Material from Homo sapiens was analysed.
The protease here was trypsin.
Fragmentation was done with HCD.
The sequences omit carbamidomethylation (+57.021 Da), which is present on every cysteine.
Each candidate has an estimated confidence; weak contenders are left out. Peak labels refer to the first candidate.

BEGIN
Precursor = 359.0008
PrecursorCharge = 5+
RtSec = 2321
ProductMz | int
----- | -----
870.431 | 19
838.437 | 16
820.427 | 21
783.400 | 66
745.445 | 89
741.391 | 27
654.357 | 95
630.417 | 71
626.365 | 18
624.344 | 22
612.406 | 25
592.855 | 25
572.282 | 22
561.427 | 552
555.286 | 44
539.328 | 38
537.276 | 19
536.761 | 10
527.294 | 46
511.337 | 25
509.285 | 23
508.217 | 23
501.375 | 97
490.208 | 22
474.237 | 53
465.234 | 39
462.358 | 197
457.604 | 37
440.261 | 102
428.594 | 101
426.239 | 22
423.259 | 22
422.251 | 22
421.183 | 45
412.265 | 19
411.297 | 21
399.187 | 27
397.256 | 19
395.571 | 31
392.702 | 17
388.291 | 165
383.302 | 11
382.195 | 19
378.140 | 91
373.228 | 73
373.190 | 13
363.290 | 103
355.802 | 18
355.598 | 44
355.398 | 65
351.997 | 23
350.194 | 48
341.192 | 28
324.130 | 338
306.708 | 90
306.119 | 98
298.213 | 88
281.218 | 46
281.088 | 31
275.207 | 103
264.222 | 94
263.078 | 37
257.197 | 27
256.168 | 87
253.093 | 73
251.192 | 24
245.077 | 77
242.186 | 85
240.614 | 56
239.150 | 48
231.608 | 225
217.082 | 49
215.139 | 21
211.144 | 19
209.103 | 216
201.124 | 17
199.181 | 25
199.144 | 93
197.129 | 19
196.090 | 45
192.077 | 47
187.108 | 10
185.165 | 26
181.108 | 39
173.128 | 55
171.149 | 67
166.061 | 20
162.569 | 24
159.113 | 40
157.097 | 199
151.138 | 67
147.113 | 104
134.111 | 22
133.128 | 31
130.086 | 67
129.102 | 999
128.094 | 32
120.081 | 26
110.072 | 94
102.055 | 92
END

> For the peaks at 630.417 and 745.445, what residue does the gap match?
The peaks are 115.028 apart, matching aspartate (D) with residue mass 115.027.

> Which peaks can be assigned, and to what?
147.113 y1 +K, 275.207 y2 +K, 388.291 y3 +L, 501.375 y4 +I, 251.192 y4^2, 630.417 y5 +E, 745.445 y6 +D, 373.228 y6^2, 592.855 y10^2, 395.571 y10^3, 428.594 y11^3 +V, 457.604 y12^3 +S, 209.103 b2 +AH, 324.130 b3 +D, 162.569 b3^2, 421.183 b4 +P, 508.217 b5 +S, 382.195 b7^2 +VR, 474.237 b9^2 +PS, 129.102 y1-H2O, 130.086 y1-NH3, 257.197 y2-H2O, 612.406 y5-H2O, 306.708 y5-H2O^2, 306.119 b3-H2O, 490.208 b5-H2O, 373.190 b7-H2O^2, 465.234 b9-H2O^2, 572.282 b11-H2O^2, 181.108 a2, 355.398 p-H2O^5, 355.598 p-NH3^5, 341.192 int RPS, 399.187 int DPSV, 440.261 int PSVR, 624.344 int PSVRPS, 102.055 immonium E, 110.072 immonium H, 355.802 p-NH3^5 13C

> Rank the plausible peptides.
AHDPSVRPSVDEILKK (very high, 99%)

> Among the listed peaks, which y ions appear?
y1, y2, y3, y4, y5, y6, y10, y11 and y12.